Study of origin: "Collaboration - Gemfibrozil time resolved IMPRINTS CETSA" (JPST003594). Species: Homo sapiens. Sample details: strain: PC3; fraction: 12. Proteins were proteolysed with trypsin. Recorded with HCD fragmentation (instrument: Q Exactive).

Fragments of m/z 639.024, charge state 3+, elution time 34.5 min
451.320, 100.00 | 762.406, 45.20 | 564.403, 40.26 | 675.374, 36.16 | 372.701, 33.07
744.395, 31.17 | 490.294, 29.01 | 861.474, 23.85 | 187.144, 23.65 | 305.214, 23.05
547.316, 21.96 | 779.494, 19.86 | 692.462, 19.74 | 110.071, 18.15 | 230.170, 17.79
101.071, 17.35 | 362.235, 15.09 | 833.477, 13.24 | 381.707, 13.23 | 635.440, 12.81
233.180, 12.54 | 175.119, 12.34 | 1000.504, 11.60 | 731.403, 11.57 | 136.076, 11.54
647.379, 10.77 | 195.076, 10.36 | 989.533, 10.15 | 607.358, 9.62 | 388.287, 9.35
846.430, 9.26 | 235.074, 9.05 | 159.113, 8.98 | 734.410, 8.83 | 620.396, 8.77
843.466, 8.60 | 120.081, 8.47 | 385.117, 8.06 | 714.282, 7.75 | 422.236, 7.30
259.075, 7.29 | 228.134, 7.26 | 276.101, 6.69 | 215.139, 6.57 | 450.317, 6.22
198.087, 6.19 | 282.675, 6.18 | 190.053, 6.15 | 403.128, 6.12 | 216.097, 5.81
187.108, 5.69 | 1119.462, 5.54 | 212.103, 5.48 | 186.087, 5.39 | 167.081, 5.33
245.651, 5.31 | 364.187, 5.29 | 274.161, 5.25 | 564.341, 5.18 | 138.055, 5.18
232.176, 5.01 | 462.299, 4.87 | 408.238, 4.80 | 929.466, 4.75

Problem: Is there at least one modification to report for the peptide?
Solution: Yes. On the peptide: a TMTpro tag on the N-terminus, oxidation on M8 and a TMTpro tag on K13.

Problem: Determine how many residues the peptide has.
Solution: 13 residues in total.

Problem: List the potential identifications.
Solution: [+304.2071]-GQGQSVQM[+15.9949]SGAIK[+304.2071] (high)

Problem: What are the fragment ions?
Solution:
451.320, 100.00 y1 | 762.406, 45.20 b5 | 564.403, 40.26 y2 | 675.374, 36.16 b4 | 372.701, 33.07 unknown
744.395, 31.17 b5-H2O | 490.294, 29.01 b2 | 861.474, 23.85 b6 | 187.144, 23.65 unknown | 305.214, 23.05 tag ion
547.316, 21.96 b3 | 779.494, 19.86 y5 | 692.462, 19.74 y4 | 110.071, 18.15 unknown | 230.170, 17.79 unknown
101.071, 17.35 Imm-Q | 362.235, 15.09 b1 | 833.477, 13.24 a6 | 381.707, 13.23 unknown | 635.440, 12.81 y3
233.180, 12.54 unknown | 175.119, 12.34 unknown | 1000.504, 11.60 unknown | 731.403, 11.57 unknown | 136.076, 11.54 unknown
647.379, 10.77 a4 | 195.076, 10.36 unknown | 989.533, 10.15 b7 | 607.358, 9.62 unknown | 388.287, 9.35 unknown
846.430, 9.26 unknown | 235.074, 9.05 internal M[+15.9949]S | 159.113, 8.98 internal SV-CO | 734.410, 8.83 a5 | 620.396, 8.77 unknown
843.466, 8.60 b6-H2O | 120.081, 8.47 unknown | 385.117, 8.06 unknown | 714.282, 7.75 unknown | 422.236, 7.30 unknown
259.075, 7.29 unknown | 228.134, 7.26 internal VQ | 276.101, 6.69 internal QM[+15.9949] | 215.139, 6.57 unknown | 450.317, 6.22 unknown
198.087, 6.19 internal QS-H2O | 282.675, 6.18 unknown | 190.053, 6.15 unknown | 403.128, 6.12 unknown | 216.097, 5.81 internal QS
187.108, 5.69 internal SV | 1119.462, 5.54 unknown | 212.103, 5.48 unknown | 186.087, 5.39 internal QG | 167.081, 5.33 unknown
245.651, 5.31 unknown | 364.187, 5.29 unknown | 274.161, 5.25 unknown | 564.341, 5.18 unknown | 138.055, 5.18 unknown
232.176, 5.01 unknown | 462.299, 4.87 a2 | 408.238, 4.80 unknown | 929.466, 4.75 unknown